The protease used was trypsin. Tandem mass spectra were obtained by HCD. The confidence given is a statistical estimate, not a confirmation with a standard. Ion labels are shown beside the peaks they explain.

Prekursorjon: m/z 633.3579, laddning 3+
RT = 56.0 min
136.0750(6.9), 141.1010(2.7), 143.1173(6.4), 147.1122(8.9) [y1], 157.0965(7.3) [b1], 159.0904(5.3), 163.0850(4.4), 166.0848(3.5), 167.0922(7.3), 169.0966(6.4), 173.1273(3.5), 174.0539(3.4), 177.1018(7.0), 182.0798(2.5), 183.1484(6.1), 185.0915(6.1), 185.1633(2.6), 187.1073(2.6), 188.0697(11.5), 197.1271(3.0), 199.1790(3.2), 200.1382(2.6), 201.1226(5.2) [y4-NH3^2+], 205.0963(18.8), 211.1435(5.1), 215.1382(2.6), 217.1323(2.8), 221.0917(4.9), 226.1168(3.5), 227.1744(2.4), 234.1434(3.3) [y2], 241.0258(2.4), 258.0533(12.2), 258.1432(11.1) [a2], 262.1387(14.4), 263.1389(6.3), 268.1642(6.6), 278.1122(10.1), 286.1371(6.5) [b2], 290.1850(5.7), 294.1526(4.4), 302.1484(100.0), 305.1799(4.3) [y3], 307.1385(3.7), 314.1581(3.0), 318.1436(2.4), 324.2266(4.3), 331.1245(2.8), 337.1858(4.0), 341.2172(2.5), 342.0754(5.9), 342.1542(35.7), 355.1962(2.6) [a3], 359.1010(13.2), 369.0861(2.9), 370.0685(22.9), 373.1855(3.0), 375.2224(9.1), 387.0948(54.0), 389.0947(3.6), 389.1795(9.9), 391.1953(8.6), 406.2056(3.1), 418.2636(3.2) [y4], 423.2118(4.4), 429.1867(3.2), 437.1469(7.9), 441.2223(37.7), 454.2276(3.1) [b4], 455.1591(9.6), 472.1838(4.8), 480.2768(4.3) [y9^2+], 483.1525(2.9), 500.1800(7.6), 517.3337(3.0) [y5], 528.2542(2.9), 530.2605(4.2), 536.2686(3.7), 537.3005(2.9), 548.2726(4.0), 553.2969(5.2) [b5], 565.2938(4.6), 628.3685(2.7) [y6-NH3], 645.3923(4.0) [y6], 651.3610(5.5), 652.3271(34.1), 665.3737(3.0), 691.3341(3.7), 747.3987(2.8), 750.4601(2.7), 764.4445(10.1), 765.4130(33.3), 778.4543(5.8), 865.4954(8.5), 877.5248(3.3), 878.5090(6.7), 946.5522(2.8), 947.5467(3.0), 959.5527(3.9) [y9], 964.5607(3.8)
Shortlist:
- [+57.0215]-VEPAVSSIVNSIQVLASK (confidence 40%)
Observed mass: 1897.052 Da